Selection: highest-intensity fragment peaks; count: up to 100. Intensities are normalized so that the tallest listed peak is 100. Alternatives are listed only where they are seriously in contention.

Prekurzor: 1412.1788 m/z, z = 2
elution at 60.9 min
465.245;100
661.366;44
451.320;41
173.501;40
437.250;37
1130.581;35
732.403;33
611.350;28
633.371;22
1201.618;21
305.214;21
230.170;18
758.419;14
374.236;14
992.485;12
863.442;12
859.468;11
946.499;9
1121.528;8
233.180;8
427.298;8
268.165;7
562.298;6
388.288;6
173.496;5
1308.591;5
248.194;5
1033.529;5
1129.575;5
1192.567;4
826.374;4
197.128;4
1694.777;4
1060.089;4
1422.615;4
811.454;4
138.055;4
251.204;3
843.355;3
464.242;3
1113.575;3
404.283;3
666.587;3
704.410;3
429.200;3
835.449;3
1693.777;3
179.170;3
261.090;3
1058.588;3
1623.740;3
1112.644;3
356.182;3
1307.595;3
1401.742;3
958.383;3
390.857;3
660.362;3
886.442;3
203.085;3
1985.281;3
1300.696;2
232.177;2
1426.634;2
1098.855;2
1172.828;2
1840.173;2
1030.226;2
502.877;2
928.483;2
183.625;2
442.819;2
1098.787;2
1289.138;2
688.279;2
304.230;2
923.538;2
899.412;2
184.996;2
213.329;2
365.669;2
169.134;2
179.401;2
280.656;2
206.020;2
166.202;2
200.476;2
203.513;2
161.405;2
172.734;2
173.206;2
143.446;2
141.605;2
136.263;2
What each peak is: {"y1": 451.320, "y2": 611.350, "y3": 758.419, "y4": 859.468, "y5": 946.499, "y6": 1033.529, "y7": 1130.581, "y8": 1201.618, "y9": 1300.696, "y10": 1401.742, "b1": 465.245, "b2": 562.298, "b3": 661.366, "b4": 732.403, "b5": 863.442, "b6": 992.485, "b7": 1121.528, "b8": 1192.567, "b9": 1307.595, "b10": 1422.615, "b13": 1693.777, "y5-H2O": 928.483, "a1": 437.250, "a3": 633.371, "a4": 704.410, "a5": 835.449, "int. PV-CO": 169.134, "int. PV": 197.128, "int. AM": 203.085, "int. ME": 261.090, "int. PVA": 268.165, "tag ion": 305.214, "b13 13C": 1694.777}
Sequence: (+304.21)-C(+57.02)PVAMEEADDTVAPSSTFC(+57.02)K(+304.21)
Estimated probability: 99%
Mods: a TMTpro tag on the N-terminus, carbamidomethylation on C1, carbamidomethylation on C19 and a TMTpro tag on K20
Chemical formula: C107[13C]14H193N25[15N]4O41S3
Mass error: +0.3 ppm
Backbone bonds with an ion: 19 of 19
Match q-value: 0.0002
Protein match: Beta-arrestin-1 (Arrb1, P29066)
Position in protein: 251-270
Organism: Rattus norvegicus
Observed mass: 2822.343 Da
Order taken from the database: none

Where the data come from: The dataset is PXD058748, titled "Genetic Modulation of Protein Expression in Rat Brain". The sample material stems from Rattus norvegicus. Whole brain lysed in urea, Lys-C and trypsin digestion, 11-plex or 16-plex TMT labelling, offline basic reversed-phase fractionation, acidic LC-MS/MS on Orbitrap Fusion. Sample conditions: material: whole brain. Proteins were digested with trypsin. Mass spectrometer: Orbitrap Fusion. Fragmentation method: HCD.